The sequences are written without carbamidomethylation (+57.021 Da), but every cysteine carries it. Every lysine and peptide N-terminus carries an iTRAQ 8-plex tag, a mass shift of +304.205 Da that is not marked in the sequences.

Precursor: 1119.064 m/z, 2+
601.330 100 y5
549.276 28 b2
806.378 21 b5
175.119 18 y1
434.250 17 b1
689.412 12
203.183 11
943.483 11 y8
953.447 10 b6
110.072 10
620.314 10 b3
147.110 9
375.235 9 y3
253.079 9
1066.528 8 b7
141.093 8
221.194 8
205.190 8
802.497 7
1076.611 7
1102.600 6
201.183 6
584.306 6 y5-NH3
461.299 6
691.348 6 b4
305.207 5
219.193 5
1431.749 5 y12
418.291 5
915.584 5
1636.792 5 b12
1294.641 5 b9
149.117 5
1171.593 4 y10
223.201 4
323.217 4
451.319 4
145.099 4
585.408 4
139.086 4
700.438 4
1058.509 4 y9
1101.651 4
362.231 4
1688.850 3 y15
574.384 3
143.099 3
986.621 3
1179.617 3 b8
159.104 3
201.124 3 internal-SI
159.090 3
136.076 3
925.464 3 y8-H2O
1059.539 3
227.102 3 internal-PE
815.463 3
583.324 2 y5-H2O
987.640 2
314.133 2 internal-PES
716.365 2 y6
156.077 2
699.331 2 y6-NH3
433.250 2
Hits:
- EDAADFIIDQVDPESIR (confidence 0.99)
Mods: only the fixed ones
Molecular formula: C90[13C]7H153N24[15N]O35
Calculated mass: 2236.1166 Da
Share of listed intensity explained: 60%
Backbone bonds with an ion: 13 of 16
Protein's organism: Penaeus vannamei
Order not fixed by the main ion series: Q10-V11, P13-E14, S15-I16

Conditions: Organism(s): Penaeus vannamei. Conditions of this sample: material: hepatopancreas; treatment: white spot syndrome virus infection; time: 12 h post infection. Proteins were cut into peptides with trypsin. Data acquired on Q Exactive HF.